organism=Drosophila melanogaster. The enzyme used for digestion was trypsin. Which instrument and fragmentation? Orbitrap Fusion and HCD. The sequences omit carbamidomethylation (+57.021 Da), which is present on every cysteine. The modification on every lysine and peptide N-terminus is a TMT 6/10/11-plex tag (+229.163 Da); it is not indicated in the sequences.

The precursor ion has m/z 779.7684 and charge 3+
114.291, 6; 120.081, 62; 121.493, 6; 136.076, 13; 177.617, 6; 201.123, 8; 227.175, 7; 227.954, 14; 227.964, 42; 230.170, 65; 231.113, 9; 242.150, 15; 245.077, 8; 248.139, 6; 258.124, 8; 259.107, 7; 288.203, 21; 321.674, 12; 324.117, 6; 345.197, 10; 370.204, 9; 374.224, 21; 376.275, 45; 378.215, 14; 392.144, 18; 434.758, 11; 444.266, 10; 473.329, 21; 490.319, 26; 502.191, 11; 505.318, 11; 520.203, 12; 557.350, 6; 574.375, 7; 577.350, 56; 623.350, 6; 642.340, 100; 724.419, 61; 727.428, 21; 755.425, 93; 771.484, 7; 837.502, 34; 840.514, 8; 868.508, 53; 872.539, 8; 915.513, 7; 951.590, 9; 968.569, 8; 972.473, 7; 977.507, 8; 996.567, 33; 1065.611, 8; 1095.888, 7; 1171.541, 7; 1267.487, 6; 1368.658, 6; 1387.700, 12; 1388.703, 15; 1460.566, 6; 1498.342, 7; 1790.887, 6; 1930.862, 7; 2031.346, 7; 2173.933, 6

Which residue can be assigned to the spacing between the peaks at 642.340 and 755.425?
gap=113.085; residue=leucine or isoleucine (L/I); residue mass=113.084

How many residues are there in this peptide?
It has 17 residues.

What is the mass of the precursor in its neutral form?
2336.283 Da [(m/z − 1.00728) × 3].

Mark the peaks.
376.275 (y1), 490.319 (y2), 577.350 (y3), 724.419 (y4), 837.502 (y5), 1065.611 (y7), 374.224 (b2), 642.340 (b5), 755.425 (b6), 868.508 (b7), 996.567 (b8), 1387.700 (b11), 727.428 (a6), 840.514 (a7), 968.569 (a8), 227.175 (internal LL), 242.150 (internal LQ), 245.077 (internal ED), 392.144 (internal FED), 520.203 (internal QFED), 623.350 (internal PGNLLQ), 120.081 (immonium F), 230.170 (whole tag), 1388.703 (b11 isotope)

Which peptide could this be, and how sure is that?
1. GSPGNLLQFEDILFSNK (confidence 0.99)

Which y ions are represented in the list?
y1, y2, y3, y4, y5 and y7.

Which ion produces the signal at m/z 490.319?
At m/z 490.319 the ion is y2, which denotes the last 2 residues (NK), charge 1+.

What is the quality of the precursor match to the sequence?
The theoretical m/z is 779.7667, which gives an error of +2.2 ppm.